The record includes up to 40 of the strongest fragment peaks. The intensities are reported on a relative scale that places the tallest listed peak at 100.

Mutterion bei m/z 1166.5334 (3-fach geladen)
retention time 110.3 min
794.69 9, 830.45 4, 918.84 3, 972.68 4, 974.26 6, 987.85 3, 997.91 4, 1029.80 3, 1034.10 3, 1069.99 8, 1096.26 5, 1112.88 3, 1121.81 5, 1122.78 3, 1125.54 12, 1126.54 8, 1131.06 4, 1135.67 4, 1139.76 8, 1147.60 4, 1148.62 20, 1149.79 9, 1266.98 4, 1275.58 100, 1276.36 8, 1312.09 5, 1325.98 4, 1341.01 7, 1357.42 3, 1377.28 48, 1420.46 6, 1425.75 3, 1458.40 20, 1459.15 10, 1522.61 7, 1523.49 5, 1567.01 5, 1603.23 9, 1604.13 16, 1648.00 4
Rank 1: no peptide assigned

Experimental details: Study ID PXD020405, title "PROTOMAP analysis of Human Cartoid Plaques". Source species: Homo sapiens. Experimental condition: material: carotid atherosclerotic plaque tissue; clinical group: carotid atherosclerosis; method: SDS-PAGE in-gel tryptic digest, label-free LC-MS/MS; fraction: gel band 8. The digest was prepared with trypsin. Fragmentation technique: CID. Fragment masses are of low resolution, good to about 0.5 m/z.